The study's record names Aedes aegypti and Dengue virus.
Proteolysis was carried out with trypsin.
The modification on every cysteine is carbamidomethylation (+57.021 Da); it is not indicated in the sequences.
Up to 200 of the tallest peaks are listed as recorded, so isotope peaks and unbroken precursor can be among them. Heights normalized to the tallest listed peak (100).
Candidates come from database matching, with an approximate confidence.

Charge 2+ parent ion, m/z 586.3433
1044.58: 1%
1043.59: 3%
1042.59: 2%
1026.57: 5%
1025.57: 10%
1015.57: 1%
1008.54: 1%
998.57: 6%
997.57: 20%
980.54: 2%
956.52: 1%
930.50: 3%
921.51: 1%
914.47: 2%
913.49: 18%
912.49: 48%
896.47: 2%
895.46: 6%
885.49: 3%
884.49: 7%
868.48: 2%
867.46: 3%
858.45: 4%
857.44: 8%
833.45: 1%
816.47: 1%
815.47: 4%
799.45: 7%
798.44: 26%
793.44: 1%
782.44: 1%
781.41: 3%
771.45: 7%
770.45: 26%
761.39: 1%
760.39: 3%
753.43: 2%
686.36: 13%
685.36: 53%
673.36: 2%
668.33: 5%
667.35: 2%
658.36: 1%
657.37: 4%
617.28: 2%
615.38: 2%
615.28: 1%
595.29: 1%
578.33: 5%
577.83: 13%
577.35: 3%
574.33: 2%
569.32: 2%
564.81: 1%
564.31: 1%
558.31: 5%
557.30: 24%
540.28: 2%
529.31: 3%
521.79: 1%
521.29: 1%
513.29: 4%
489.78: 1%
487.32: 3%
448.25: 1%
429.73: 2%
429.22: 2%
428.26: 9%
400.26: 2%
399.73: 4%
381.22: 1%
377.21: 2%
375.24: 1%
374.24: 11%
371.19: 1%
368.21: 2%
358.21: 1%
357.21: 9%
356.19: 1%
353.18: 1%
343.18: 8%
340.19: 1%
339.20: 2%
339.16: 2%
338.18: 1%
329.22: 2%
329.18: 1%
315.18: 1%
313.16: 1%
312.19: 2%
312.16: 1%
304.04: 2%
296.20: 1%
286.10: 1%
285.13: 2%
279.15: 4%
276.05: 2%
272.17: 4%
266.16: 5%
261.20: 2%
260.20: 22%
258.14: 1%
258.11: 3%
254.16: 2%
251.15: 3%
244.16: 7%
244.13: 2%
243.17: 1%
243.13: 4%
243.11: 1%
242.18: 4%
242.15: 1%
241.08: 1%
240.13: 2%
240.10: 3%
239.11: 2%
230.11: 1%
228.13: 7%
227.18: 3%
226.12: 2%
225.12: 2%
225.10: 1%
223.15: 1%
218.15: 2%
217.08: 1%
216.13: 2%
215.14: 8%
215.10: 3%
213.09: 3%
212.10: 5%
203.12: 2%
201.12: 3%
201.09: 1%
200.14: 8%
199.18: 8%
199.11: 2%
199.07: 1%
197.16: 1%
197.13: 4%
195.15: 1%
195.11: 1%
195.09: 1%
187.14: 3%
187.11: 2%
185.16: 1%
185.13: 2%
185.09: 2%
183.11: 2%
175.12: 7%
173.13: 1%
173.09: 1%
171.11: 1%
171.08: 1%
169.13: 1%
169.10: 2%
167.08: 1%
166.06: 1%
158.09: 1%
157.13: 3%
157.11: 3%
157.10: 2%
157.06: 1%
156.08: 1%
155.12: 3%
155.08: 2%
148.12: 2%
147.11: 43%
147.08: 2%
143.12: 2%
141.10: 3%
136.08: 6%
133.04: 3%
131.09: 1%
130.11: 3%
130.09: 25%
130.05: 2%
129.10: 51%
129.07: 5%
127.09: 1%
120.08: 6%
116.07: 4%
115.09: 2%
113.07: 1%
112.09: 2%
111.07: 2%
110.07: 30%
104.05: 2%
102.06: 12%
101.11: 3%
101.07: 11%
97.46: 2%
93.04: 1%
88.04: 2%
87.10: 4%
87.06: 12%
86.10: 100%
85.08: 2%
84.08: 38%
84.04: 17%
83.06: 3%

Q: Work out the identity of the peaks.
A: 86.10 [imm L/I]; 685.36 [b6]; 129.10 [y1-H2O]; 912.49 [b8]; 147.11 [y1]; 84.08 [imm K-NH3]; 770.45 [a7]; 798.44 [b7]; 130.09 [y1-NH3]; 557.30 [b5]; 260.20 [y2]; 997.57 [y9-H2O]; 913.49 [b8 13C]; 84.04 [imm E-H2O]; 686.36 [b6 13C]; 577.83 [prec-NH3²⁺]; 87.06 [imm N]; 102.06 [imm E]; 374.24 [y3]; 101.07 [imm Q]; 1025.57 [b9]; 357.21 [y3-NH3]; 428.26 [b4]; 343.18 [b6²⁺]; 215.14 [int. LE-CO]; 200.14 [int. IN-CO]; 884.49 [a8]; 799.45 [b7 13C]; 228.13 [int. IN]; 771.45 [a7 13C]; 895.46 [b8-NH3]; 558.31 [b5 13C]; 668.33 [b6-NH3]; 1026.57 [b9 13C]; 578.33 [prec-NH3²⁺ 13C]; 243.13 [int. LE]; 87.10 [imm L/I 13C]; 242.18 [y2-H2O]; 399.73 [b7²⁺]; 279.15 [b5²⁺]; 513.29 [b9²⁺]; 258.11 [int. EQ]; 201.12 [int. SL]; 240.10 [int. EQ-H2O]; 487.32 [y4]; 130.11 [y1-H2O 13C]; 529.31 [a5]; 781.41 [b7-NH3]; 885.49 [a8 13C]; 101.11 [imm K]; 896.47 [b8-NH3 13C]; 183.11 [int. SL-H2O]; 225.12 [int. LE-H2O]; 261.20 [y2 13C]; 112.09 [imm R-NH3]; 400.26 [a4]; 148.12 [y1 13C]; 540.28 [b5-NH3]; 667.35 [b6-H2O]; 85.08 [imm K-NH3 13C]; 615.38 [y5]; 243.17 [y2-NH3]; 1008.54 [b9-NH3]; 358.21 [y3-NH3 13C]; 173.13 [int. SL-CO]; 1015.57 [y9]; 315.18 [b3]; 242.15 [int. QI]; 131.09 [y1-NH3 13C]; 230.11 [int. EQ-CO]; 371.19 [int. LEQ]; 375.24 [y3 13C]; 353.18 [int. LEQ-H2O]

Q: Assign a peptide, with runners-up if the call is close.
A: RASLEQINLK
ID confidence: secure, 99%

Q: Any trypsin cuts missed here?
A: Yes; the enzyme missed 1, after R1.

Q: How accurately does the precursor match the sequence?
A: m/z (calc) = 586.3433; error = 0.0 ppm.